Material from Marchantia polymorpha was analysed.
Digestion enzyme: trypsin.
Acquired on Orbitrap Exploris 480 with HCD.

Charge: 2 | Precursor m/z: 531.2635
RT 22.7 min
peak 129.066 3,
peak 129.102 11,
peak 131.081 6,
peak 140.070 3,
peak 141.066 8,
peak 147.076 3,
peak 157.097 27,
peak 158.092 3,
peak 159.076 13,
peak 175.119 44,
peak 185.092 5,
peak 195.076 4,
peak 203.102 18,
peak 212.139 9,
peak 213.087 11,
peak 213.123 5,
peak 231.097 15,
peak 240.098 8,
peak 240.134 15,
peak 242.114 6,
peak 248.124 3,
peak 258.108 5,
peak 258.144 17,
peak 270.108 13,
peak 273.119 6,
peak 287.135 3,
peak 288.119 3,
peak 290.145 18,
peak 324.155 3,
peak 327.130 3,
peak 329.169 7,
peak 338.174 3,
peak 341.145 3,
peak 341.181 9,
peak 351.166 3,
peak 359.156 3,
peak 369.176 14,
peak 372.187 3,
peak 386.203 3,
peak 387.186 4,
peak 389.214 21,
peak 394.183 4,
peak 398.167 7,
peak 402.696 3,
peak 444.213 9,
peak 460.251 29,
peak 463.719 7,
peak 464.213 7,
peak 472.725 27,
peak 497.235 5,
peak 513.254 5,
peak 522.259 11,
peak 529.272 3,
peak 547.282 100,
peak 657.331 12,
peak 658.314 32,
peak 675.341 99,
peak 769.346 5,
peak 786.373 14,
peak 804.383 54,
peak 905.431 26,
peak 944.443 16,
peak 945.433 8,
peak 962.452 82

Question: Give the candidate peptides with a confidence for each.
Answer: VGTEQSAVDR
Certainty: 99%

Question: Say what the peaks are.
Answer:
- y1 +R, 175.12
- y2 +D, 290.15
- y3 +V, 389.21
- y4 +A, 460.25
- y5 +S, 547.28
- y6 +Q, 675.34
- y6 2+, 338.17
- y7 +E, 804.38
- y7 2+, 402.70
- y8 +T, 905.43
- y9 +G, 962.45
- b2 +VG, 157.10
- b3 +T, 258.14
- b4 +E, 387.19
- y1-NH3, 158.09
- y2-NH3, 273.12
- y3-NH3, 372.19
- y5-H2O, 529.27
- y6-H2O, 657.33
- y6-NH3, 658.31
- y6-H2O 2+, 329.17
- y7-H2O, 786.37
- y7-NH3 2+, 394.18
- y8-H2O 2+, 444.21
- y9-H2O, 944.44
- y9-NH3, 945.43
- y9-H2O 2+, 472.73
- b3-H2O, 240.13
- b4-H2O, 369.18
- b5-H2O, 497.24
- a2, 129.10
- precursor-H2O 2+, 522.26
- int. GT-CO, 131.08
- int. GT-H2O, 141.07
- int. GT, 159.08
- int. TE-CO, 203.10
- int. TE-H2O, 213.09
- int. TE, 231.10
- int. EQ-H2O, 240.10
- int. EQ, 258.11
- int. GTE-H2O, 270.11
- int. QSA, 287.14
- int. GTE, 288.12
- int. TEQ-H2O, 341.15
- int. TEQ, 359.16
- int. QSAV, 386.20

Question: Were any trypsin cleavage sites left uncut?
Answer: The peptide contains none.

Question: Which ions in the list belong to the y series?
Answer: y1, y2, y3, y4, y5, y6, y7, y8 and y9.

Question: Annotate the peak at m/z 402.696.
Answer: The ion y7 2+ accounts for m/z 402.696: the last 7 residues (EQSAVDR), charge 2+.

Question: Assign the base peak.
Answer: The ion observed at m/z 547.282 is y5. It represents the last 5 residues (SAVDR), charge 1+.